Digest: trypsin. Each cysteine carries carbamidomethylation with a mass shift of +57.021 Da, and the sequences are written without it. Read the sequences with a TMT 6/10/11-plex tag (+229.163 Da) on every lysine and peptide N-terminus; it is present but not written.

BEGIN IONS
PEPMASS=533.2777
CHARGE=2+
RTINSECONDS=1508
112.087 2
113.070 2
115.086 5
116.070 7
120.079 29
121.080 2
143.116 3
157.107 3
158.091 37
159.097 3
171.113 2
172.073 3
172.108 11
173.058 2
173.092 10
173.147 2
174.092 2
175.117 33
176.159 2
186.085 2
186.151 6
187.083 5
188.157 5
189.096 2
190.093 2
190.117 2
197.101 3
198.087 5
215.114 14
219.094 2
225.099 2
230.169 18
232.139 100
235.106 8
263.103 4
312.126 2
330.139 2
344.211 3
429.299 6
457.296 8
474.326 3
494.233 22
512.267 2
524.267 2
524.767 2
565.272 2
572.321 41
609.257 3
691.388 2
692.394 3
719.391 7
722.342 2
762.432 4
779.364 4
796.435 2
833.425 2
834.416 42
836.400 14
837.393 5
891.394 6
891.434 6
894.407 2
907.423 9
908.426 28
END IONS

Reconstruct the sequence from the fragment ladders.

The precursor ion at m/z 533.2777 carries charge 2+, so its neutral mass is 1064.541 Da.

Start at 19.018 (water plus a proton) and follow the y series from the C-terminus:
y1 175.117: +156.099 = R
y2 232.139: +57.022 = G
y4 494.233: +262.094 = a gap that could be D + F, or M + M
y5 609.257: +115.024 = D
y6 722.342: +113.085 = L/I
y7 779.364: +57.022 = G
Mass difference, last y ion to MH+: 286.18 = G with the terminal +229.16

b fragments, read from the N-terminus, starting with one proton (1.007):
b ion 344.211: +343.204 = maybe N, or G + G, after taking off the terminal +229.16
b ion 457.296: +113.085 = L/I
b ion 572.321: +115.025 = D
b ion 719.391: +147.070 = F
b ion 834.416: +115.025 = D
b ion 891.434: +57.018 = G
The whole peptide (MH+ - H2O) lies 156.10 above the last b ion, matching R

GGLDFDGR is the matched peptide, and its calculated mass is 1064.545 Da. Telling L from I takes more than these masses.

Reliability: confident
Fragment matches:
y1: 175.117
y2: 232.139
y4: 494.233
y5: 609.257
y6: 722.342
y7: 779.364
b2: 344.211
b3: 457.296
b4: 572.321
b5: 719.391
b6: 834.416
b7: 891.434
y1-H2O: 157.107
y1-NH3: 158.091
y2-NH3: 215.114
y3-NH3: 330.139
a3: 429.299
precursor-H2O++: 524.267
precursor-NH3++: 524.767
internal GL-CO: 143.116
internal GL: 171.113
internal DF-CO: 235.106
internal DF: 263.103
immonium R-NH3: 112.087
immonium F: 120.079
whole tag: 230.169